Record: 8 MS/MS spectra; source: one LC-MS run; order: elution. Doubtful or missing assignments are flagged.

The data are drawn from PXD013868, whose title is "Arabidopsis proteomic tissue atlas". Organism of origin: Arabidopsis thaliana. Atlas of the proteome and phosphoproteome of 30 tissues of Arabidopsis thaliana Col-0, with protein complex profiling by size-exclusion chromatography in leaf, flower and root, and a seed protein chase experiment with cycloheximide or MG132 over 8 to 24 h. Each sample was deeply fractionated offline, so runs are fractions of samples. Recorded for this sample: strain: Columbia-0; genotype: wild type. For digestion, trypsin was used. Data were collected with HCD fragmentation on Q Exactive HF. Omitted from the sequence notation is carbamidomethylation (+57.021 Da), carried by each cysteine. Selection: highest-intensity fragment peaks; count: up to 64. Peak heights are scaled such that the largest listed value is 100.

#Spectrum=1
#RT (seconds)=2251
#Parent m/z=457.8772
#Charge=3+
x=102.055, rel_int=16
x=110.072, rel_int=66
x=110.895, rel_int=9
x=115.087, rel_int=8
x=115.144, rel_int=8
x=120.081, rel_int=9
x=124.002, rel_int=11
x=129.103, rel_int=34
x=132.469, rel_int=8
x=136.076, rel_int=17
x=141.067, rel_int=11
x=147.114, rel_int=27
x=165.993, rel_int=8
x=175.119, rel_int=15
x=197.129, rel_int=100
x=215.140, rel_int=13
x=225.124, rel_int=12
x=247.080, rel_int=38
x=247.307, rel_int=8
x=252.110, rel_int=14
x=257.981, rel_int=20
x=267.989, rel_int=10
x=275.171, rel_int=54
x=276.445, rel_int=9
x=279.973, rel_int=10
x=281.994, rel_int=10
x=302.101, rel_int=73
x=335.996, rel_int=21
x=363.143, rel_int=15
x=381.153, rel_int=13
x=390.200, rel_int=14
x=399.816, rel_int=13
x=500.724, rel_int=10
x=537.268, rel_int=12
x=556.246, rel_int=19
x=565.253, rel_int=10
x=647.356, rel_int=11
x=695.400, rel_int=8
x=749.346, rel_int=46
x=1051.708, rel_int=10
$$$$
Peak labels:
- 147.114: y1
- 275.171: y3
- 390.200: y4
- 537.268: y5
- 749.346: y7
- 500.724: y9^2+
- 565.253: y10^2+
- 129.103: y1-H2O
- 556.246: y10-H2O^2+
- 225.124: b2-H2O
- 102.055: a1
- 215.140: a2
- 363.143: internal-ENH-H2O
- 381.153: internal-ENH
- 110.072: imm. H
- 120.081: imm. F
Best match: ELENHPDFN(+0.98)AGK (confidence 0.99)
Mods: deamidation on N9
Formula: C59H86N16O22
Explained intensity: 45%

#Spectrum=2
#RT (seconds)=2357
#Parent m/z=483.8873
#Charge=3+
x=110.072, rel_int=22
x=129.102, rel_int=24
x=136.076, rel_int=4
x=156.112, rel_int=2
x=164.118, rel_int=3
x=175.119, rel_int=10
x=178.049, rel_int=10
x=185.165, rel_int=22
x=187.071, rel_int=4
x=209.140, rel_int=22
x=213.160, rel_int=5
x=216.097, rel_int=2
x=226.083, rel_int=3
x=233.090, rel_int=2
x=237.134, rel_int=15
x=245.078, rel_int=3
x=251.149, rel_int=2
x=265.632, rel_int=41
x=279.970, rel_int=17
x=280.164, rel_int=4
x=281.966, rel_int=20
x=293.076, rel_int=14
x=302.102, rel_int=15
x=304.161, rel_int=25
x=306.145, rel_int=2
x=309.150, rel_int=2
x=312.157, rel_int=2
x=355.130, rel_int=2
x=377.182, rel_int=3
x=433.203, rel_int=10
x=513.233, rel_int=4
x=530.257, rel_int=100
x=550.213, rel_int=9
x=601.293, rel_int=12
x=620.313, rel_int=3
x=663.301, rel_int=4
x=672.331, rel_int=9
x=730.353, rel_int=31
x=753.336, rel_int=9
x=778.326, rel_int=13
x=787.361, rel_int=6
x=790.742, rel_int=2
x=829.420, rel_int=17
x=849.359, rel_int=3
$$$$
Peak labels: none
Best match: not identified

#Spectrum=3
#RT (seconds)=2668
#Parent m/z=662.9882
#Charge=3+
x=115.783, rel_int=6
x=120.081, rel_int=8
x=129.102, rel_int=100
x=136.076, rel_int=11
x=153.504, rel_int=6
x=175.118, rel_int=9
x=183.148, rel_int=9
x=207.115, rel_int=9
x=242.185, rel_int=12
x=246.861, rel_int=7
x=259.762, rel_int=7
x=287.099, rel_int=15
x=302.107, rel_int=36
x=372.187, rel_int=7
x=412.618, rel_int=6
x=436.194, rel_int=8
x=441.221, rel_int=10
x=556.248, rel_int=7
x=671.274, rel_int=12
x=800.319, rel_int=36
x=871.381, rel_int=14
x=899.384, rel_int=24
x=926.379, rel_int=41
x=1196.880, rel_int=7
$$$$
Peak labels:
- 175.118: y1
- 441.221: y3
- 556.248: y4
- 671.274: y5
- 800.319: y6
- 899.384: y7
- 242.185: b2
Best match: LKN(+0.98)GSVSGTELVEDDHER via the M+1 peak (confidence 0.85); alternatively LKNGSVSGTELVEDDHER via the M+2 peak (confidence 0.05)
Either deamidation, or the instrument picked a heavier isotope.
Mods: deamidation on N3
Formula: C81H132N24O34
Explained intensity: 27%

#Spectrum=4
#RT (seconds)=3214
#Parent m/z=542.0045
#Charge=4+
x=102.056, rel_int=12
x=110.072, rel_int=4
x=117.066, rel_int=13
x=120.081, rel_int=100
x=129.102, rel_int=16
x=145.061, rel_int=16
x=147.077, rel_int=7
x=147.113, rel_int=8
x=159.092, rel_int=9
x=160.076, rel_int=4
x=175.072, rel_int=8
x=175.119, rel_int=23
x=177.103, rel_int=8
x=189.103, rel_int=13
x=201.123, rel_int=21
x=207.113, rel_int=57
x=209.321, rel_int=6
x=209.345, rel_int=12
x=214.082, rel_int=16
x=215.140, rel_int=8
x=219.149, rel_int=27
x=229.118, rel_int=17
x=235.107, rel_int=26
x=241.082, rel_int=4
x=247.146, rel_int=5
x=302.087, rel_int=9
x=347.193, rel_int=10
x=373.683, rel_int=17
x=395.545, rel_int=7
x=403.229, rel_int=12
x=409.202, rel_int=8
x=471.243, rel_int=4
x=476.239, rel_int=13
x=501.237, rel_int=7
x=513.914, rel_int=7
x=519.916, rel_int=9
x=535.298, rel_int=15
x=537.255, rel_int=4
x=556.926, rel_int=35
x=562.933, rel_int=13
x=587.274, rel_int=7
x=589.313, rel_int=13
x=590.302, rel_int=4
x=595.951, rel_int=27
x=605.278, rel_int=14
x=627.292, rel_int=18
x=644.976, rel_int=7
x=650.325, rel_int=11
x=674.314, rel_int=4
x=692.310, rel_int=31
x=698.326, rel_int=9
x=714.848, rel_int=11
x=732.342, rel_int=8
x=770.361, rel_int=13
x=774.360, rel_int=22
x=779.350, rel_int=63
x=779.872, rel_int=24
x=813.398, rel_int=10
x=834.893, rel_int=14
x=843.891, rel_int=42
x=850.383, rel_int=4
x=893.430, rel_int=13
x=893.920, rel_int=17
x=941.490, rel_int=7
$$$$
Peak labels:
- 175.119: y1
- 403.229: y3
- 589.313: y4
- 813.398: y6
- 941.490: y7
- 535.298: y8^2+
- 395.545: y9^3+
- 650.325: y10^2+
- 714.848: y11^2+
- 519.916: y12^3+
- 843.891: y13^2+
- 562.933: y13^3+
- 893.430: y14^2+
- 595.951: y14^3+
- 644.976: y15^3+
- 145.061: b2
- 770.361: y12-H2O^2+
- 834.893: y13-H2O^2+
- 214.082: b3-H2O
- 779.350: b14-H2O^2+
- 117.066: a2
- 537.255: precursor-H2O^4+
- 147.077: internal-SS-CO
- 175.072: internal-SS
- 201.123: internal-VE-CO
- 207.113: internal-SF-CO
- 219.149: internal-FV-CO
- 229.118: internal-VE
- 235.107: internal-SF
- 247.146: internal-FV
- 102.056: imm. E
- 110.072: imm. H
- 120.081: imm. F
- 159.092: imm. W
Best match: GSSFVEEEDDKKSHWLDR via the M+1 peak (confidence 0.99)
Mods: none
Formula: C93H138N26O34
Explained intensity: 65%

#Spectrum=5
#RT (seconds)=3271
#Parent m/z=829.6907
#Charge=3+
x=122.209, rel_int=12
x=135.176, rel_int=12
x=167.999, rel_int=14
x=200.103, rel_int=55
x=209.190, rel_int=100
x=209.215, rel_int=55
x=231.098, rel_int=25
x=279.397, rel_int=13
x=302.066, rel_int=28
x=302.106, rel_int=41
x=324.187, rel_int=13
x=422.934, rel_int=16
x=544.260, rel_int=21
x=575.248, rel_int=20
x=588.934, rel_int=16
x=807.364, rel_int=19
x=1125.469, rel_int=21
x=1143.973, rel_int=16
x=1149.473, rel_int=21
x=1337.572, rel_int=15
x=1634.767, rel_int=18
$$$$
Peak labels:
- 1149.473: y11
- 575.248: y11^2+
- 1143.973: y21^2+
- 200.103: b2
- 1125.469: b10
- 1337.572: b12
Best match: AQSDSMTKFEPDPDDTTADDATK via the M+1 peak (confidence 0.60)

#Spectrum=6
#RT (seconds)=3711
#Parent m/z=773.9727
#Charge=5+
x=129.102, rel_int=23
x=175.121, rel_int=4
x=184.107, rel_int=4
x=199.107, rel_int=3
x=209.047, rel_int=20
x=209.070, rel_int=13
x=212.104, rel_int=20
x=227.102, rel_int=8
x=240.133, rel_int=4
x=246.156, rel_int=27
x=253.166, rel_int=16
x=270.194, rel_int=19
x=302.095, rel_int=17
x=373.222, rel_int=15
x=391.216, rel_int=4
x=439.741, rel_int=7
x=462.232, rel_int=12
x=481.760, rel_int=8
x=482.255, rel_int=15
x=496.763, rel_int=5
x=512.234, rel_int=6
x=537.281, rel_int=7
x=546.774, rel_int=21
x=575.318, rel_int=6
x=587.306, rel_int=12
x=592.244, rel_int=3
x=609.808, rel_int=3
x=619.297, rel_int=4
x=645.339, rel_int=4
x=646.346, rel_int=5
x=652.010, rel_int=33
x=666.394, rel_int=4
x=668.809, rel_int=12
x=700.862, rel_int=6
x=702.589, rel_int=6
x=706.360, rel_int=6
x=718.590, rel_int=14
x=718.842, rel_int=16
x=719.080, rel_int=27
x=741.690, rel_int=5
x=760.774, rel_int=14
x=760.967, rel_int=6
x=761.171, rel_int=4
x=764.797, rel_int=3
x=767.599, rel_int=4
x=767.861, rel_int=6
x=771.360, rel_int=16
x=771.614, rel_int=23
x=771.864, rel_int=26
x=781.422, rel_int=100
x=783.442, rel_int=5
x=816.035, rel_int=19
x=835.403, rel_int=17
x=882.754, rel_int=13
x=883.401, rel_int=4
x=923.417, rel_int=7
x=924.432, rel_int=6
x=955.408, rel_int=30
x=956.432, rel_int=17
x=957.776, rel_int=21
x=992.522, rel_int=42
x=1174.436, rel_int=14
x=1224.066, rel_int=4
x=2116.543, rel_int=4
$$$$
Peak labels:
- 175.121: y1
- 246.156: y2
- 462.232: y4
- 575.318: y5
- 706.360: y6
- 835.403: y7
- 482.255: y8^2+
- 546.774: y9^2+
- 668.809: y11^2+
- 955.408: y16^2+
- 816.035: y21^3+
- 957.776: y25^3+
- 270.194: b2
- 666.394: b6
- 781.422: b7
- 391.216: b7^2+
- 439.741: b8^2+
- 992.522: b9
- 496.763: b9^2+
- 609.808: b11^2+
- 645.339: b12^2+
- 652.010: b18^3+
- 924.432: b25^3+
- 923.417: y16-CH4SO^2+
- 253.166: b2-NH3
- 700.862: b13-NH3^2+
- 184.107: internal-PN-CO
- 199.107: internal-PE-CO
- 212.104: internal-PN
- 227.102: internal-PE
- 512.234: internal-PGEID
- 537.281: internal-PARPD
Best match: LRPGEIDPNPEAKPARPDPVDM(+15.99)DEDEKEMLSEAR via the M+3 peak (confidence 0.98)
Mods: oxidation on M22
Formula: C161H260N46O60S2
Explained intensity: 58%

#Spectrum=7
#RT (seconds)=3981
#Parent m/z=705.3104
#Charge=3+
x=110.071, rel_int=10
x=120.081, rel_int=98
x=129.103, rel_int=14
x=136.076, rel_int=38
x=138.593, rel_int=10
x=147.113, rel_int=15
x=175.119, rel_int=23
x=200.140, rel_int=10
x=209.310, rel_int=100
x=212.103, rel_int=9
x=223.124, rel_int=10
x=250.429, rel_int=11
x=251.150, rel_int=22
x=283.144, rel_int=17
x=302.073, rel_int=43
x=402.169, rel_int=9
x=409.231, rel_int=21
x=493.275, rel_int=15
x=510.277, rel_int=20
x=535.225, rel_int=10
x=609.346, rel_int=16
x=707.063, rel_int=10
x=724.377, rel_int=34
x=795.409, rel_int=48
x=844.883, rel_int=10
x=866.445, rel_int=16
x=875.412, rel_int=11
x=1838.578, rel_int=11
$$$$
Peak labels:
- 175.119: y1
- 409.231: y3
- 510.277: y4
- 609.346: y5
- 724.377: y6
- 795.409: y7
- 866.445: y8
- 283.144: a2
- 212.103: internal-PN
- 110.071: imm. H
- 120.081: imm. F
- 136.076: imm. Y
Best match: FYDM(+15.99)DNSPNFAADVTPHR via the M+1 peak (confidence 0.85)
Mods: oxidation on M4
Formula: C92H129N25O31S
Explained intensity: 53%

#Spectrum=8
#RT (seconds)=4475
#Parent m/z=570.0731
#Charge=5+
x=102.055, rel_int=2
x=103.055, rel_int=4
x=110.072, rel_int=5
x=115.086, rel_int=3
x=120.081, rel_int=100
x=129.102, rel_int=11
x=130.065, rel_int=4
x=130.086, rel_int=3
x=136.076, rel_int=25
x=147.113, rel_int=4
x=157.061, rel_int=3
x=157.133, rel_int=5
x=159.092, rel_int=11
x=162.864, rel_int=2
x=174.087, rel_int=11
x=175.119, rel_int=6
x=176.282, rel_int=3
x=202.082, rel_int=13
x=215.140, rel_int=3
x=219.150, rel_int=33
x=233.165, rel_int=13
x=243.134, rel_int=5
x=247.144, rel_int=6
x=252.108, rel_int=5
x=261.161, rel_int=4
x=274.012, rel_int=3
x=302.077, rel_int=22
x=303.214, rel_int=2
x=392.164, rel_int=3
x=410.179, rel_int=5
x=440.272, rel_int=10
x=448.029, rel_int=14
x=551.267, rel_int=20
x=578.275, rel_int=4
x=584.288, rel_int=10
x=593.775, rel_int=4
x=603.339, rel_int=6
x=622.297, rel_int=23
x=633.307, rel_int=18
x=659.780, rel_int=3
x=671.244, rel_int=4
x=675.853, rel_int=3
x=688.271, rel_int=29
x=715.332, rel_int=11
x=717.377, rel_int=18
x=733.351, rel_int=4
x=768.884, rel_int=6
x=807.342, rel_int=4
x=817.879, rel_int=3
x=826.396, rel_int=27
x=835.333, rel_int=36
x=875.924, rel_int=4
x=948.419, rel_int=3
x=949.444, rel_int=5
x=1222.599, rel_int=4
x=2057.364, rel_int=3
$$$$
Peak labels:
- 175.119: y1
- 303.214: y2
- 440.272: y3
- 603.339: y4
- 717.377: y5
- 1222.599: y9
- 675.853: y10^2+
- 733.351: y11^2+
- 768.884: y12^2+
- 826.396: y13^2+
- 551.267: y13^3+
- 875.924: y14^2+
- 584.288: y14^3+
- 633.307: y15^3+
- 252.108: b2
- 410.179: b4
- 688.271: b6
- 835.333: b7
- 948.419: b8
- 817.879: y13-NH3^2+
- 392.164: b4-H2O
- 671.244: b6-NH3
- 807.342: a7
- 219.150: internal-FV-CO
- 233.165: internal-FI-CO
- 247.144: internal-FV
- 261.161: internal-FI
- 110.072: imm. H
- 120.081: imm. F
- 136.076: imm. Y
Best match: NHGTYDFIFVDADKDNYINYHKR via the M+1 peak (confidence 0.99)
Mods: none
Formula: C129H181N35O39
Explained intensity: 70%